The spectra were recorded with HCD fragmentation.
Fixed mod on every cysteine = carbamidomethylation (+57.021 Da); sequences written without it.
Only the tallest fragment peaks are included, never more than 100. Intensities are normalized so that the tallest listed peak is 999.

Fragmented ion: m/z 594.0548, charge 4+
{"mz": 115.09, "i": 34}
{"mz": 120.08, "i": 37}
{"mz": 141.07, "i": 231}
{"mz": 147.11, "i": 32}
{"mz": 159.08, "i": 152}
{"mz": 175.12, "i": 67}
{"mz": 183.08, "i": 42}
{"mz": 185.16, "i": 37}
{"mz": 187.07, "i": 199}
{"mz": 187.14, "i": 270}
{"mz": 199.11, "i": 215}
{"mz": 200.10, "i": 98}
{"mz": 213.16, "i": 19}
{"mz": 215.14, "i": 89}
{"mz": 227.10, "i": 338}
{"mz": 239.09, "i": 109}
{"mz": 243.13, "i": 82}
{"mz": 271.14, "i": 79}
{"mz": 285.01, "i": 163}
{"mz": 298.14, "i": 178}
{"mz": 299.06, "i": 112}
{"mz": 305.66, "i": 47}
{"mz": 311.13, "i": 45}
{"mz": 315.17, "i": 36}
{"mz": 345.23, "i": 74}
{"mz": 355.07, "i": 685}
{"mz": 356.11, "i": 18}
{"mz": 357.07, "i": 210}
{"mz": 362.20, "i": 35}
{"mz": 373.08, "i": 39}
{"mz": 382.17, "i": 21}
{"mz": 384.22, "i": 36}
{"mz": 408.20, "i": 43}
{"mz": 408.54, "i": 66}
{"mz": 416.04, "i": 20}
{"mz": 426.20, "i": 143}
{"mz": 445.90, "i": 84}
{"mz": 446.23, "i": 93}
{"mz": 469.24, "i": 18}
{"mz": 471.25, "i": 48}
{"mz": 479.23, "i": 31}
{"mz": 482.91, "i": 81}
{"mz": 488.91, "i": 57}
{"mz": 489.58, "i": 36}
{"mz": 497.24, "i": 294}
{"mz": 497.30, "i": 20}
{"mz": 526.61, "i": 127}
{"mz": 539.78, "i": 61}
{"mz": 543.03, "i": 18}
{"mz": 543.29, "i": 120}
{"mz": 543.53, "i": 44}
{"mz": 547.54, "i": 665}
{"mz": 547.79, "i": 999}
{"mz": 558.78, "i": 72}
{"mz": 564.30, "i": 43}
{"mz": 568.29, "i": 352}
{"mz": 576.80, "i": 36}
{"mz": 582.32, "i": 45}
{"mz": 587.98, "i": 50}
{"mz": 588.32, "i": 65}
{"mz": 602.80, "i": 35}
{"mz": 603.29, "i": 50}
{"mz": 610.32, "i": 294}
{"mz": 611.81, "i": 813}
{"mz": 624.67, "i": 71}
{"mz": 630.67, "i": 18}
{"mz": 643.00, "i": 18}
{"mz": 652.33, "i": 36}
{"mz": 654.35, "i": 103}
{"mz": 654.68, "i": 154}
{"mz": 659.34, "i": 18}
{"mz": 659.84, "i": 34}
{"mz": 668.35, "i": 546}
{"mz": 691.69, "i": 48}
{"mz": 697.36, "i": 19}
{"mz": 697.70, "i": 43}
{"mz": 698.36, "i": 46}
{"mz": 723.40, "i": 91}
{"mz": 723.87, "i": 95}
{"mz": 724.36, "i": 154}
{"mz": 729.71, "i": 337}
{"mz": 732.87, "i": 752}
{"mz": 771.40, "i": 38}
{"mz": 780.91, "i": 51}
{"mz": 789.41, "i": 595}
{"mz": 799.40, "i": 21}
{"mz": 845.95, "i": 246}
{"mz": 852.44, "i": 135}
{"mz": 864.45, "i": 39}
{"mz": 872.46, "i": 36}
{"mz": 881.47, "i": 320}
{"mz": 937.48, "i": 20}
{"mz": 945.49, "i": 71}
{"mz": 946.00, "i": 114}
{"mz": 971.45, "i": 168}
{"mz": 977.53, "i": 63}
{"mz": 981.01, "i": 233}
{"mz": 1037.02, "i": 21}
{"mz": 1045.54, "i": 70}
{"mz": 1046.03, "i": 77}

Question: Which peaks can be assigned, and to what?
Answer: y1 +R (175.12); y3 +GL (345.23); y6 +HSE (698.36); y8 2+ +SR (471.25); y9 2+ +H (539.78); y10 2+ +G (568.29); y11 2+ +S (611.81); y11 3+ (408.20); y12 2+ +I (668.35); y12 3+ (445.90); y13 2+ +E (732.87); y13 3+ (488.91); y14 2+ +L (789.41); y14 3+ (526.61); y15 2+ +L (845.95); y15 3+ (564.30); y16 2+ +A (881.47); y16 3+ (587.98); y17 2+ +Q (945.49); y17 3+ (630.67); y18 2+ +A (981.01); y18 3+ (654.35); y19 2+ +E (1045.54); y19 3+ (697.36); y20 3+ +P (729.71); y20 4+ (547.54); b2 +AD (187.07); y5-H2O (543.29); y11-H2O 2+ (602.80); y11-NH3 2+ (603.29); y12-H2O 2+ (659.34); y12-NH3 2+ (659.84); y13-H2O 2+ (723.87); y16-H2O 2+ (872.46); y19-NH3 2+ (1037.02); a2 (159.08); internal PE-CO (199.11); internal AQ (200.10); internal LE-CO (215.14); internal PE (227.10); internal LE (243.13); internal AQA (271.14); internal PEA (298.14); internal AQAL (384.22); internal PEAQ (426.20); internal PEAQA (497.24); internal PEAQAL (610.32); y12 3+ M+1 (446.23); y20 4+ M+1 (547.79); y16 3+ M+1 (588.32); y18 3+ M+1 (654.68); y19 3+ M+1 (697.70); y13-H2O 2+ M+1 (724.36); y17 2+ M+1 (946.00)

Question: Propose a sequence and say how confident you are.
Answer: ADPEAQALLEISGHSRHSEGLR
How sure: very high